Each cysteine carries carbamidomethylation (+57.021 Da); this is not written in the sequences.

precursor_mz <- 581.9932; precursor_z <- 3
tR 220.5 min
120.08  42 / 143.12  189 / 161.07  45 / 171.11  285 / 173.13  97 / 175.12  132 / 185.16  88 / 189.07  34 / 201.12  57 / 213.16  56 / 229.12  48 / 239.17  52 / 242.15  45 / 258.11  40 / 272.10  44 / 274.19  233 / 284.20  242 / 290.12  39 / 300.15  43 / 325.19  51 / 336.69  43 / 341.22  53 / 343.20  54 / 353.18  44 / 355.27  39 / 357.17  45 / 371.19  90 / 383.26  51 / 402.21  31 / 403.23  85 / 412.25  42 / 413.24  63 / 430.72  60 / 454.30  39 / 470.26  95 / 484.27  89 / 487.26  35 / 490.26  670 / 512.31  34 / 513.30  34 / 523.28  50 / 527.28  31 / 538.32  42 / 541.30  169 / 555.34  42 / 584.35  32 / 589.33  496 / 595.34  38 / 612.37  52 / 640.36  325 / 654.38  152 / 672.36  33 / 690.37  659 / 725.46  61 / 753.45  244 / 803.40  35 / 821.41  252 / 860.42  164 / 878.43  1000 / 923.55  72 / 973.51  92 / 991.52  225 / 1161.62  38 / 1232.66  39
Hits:
* VALVEAGIIGMTVSEVR (99%)
Modifications: none; Error: -1.3 ppm; Cleavages seen: 15 of 16; Stretches of unproven order: V1-A2
Matched peaks:
175.12 → y1
274.19 → y2
403.23 → y3
490.26 → y4
589.33 → y5
690.37 → y6
821.41 → y7
878.43 → y8
991.52 → y9
1161.62 → y11
1232.66 → y12
171.11 → b2
284.20 → b3
383.26 → b4
512.31 → b5
640.36 → b7
753.45 → b8
923.55 → b10
672.36 → y6-H2O
336.69 → y6-H2O^2
803.40 → y7-H2O
402.21 → y7-H2O^2
860.42 → y8-H2O
430.72 → y8-H2O^2
973.51 → y9-H2O
487.26 → y9-H2O^2
143.12 → a2
355.27 → a4
725.46 → a8
161.07 → internal GM-CO
173.13 → internal TV-CO
185.16 → internal LV-CO
189.07 → internal GM
201.12 → internal TV
213.16 → internal LV
229.12 → internal VE
242.15 → internal AGI
258.11 → internal EAG
272.10 → internal GMT-H2O
290.12 → internal GMT
300.15 → internal VEA
341.22 → internal GIIG
357.17 → internal VEAG
371.19 → internal EAGI
413.24 → internal ALVE

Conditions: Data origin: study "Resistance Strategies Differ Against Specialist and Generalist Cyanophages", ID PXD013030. Experimental condition: organism: Synechococcus; treatment: cyanophage infection. Enzyme: trypsin. Fragmentation by HCD; spectra measured on Q Exactive.